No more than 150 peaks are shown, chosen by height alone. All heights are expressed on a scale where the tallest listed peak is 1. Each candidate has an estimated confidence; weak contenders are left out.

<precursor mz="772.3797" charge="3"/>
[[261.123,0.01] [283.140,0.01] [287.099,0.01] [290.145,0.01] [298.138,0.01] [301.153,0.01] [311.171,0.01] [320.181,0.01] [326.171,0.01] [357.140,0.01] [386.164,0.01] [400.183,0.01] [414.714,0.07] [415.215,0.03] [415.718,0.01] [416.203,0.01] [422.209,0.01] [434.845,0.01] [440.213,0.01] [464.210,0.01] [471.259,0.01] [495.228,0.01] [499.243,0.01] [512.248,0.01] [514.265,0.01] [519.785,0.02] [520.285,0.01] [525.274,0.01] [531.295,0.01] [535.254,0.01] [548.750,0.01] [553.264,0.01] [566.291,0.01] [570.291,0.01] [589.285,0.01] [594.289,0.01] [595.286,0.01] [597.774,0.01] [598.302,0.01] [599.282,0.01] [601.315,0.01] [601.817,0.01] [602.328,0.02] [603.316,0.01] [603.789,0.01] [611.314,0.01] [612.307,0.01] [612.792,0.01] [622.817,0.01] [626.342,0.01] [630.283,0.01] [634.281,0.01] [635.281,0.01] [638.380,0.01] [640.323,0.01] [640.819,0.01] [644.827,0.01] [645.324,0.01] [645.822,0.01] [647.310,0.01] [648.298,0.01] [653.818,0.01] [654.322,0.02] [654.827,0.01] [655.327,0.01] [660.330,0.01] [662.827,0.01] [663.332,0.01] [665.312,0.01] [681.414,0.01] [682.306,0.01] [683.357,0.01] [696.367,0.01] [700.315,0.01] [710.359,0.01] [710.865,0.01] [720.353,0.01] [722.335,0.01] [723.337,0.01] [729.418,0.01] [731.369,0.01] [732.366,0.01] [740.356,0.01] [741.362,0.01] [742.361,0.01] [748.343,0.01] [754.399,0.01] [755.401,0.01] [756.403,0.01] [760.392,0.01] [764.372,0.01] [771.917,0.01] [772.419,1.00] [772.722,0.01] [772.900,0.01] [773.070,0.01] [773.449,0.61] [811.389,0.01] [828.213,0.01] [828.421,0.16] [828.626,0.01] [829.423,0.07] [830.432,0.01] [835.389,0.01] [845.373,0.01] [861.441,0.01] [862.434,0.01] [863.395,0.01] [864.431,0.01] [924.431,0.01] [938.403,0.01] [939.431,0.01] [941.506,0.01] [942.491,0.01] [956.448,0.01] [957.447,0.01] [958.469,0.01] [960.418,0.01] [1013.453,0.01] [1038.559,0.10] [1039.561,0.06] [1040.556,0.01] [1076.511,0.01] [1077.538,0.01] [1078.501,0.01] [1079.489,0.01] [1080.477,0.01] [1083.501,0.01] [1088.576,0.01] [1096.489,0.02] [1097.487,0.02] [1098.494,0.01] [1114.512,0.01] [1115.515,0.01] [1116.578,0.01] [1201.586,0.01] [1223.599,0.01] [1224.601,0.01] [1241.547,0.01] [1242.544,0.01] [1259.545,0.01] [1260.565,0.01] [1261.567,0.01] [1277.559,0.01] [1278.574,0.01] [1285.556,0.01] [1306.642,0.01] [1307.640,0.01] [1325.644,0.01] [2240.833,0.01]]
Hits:
  ATQNPVESEGTYPLPEAQLDR (confidence 0.99)
Modified residues: none; Molecular formula: C99H155N27O37; Matched intensity: 28%; Bonds covered: 14 of 20; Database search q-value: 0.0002; Source protein: Transcriptional regulator (MXAN_2475, Q1D9H8); Position in protein: 161-181; Precursor neutral mass: 2314.117 Da; Termini: one end was not made by the enzyme
Explained peaks: 261.12 is internal YP | 283.14 is b3-18 | 290.15 is y2 | 298.14 is internal PEA | 301.15 is b3 | 311.17 is internal NPV | 326.17 is internal PVE | 414.71 is y7^2 | 415.22 is y7^2 13C | 415.72 is y7^2 13C2 | 440.21 is internal NPVE | 471.26 is y8^2 | 495.23 is b5-17 | 512.25 is b5 | 514.27 is y4-17 | 519.79 is y9^2 | 520.29 is y9^2 13C | 531.30 is y4 | 594.29 is b6-17 | 601.32 is y10^2 | 601.82 is y10^2 13C | 602.33 is y5 | 611.31 is b6 | 722.34 is b7-18 | 723.34 is b7-17 | 731.37 is y6 | 732.37 is y6 13C | 740.36 is b7 | 741.36 is b7 13C | 742.36 is b7 13C2 | 811.39 is y7-17 | 828.42 is y7 | 829.42 is y7 13C | 830.43 is y7 13C2 | 941.51 is y8 | 956.45 is b9 | 957.45 is b9 13C | 1013.45 is b10 | 1038.56 is y9 | 1039.56 is y9 13C | 1040.56 is y9 13C2 | 1096.49 is b11-18 | 1097.49 is b11-18 13C | 1098.49 is b11-18 13C2 | 1114.51 is b11 | 1115.52 is b11 13C | 1259.55 is b12-18 | 1277.56 is b12

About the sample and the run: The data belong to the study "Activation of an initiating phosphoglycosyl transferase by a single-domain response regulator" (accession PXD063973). The sample is from Myxococcus xanthus DK 1622. Conditions of this sample: strain: DK1622 background; material: cells. Proteolysis: trypsin. Measured on Orbitrap Exploris 480 (HCD).